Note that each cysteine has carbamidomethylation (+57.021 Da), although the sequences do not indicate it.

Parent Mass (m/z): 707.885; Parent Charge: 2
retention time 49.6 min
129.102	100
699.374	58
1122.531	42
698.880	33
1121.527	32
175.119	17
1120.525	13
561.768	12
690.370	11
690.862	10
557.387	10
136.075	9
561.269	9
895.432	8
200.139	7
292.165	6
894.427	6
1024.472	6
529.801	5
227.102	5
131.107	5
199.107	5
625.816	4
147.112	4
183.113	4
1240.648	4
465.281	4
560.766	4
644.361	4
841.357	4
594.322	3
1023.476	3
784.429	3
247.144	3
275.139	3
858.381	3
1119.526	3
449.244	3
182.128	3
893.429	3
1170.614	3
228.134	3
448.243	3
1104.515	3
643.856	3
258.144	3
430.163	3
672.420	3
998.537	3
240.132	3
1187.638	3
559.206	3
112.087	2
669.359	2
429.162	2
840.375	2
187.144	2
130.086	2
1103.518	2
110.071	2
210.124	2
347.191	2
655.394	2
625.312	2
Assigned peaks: y1 (175.119), y4 (557.387), y5 (672.420), y7(2+) (465.281), y8(2+) (529.801), y9 (1187.638), y9(2+) (594.322), y10(2+) (643.856), b2 (228.134), b7 (858.381), b10 (1240.648), y5-NH3 (655.394), y6-NH3 (784.429), y9-NH3 (1170.614), b2-H2O (210.124), b7-H2O (840.375), b7-NH3 (841.357), a2 (200.139), p-H2O(2+) (698.880), p-NH3(2+) (699.374), immonium R-NH3 (112.087), y10(2+) isotope (644.361)
Candidates, best first:
- QVEEKEDLLRR (prob. 99%)
Modified residues: none
Chemical formula: C59H103N19O21
Explained intensity: 34%
Protein match: Swi5-dependent recombination DNA repair protein 1 homolog (Sfr1, Q8BP27)
Protein positions: 235-245
Order not fixed by the main ion series: K5-E6, L8-R10

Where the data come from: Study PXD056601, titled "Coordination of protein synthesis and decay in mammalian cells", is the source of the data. The sample was obtained from Mus musculus. The digesting enzyme was trypsin. Tandem mass spectra were obtained on Orbitrap Exploris 480 by means of HCD fragmentation.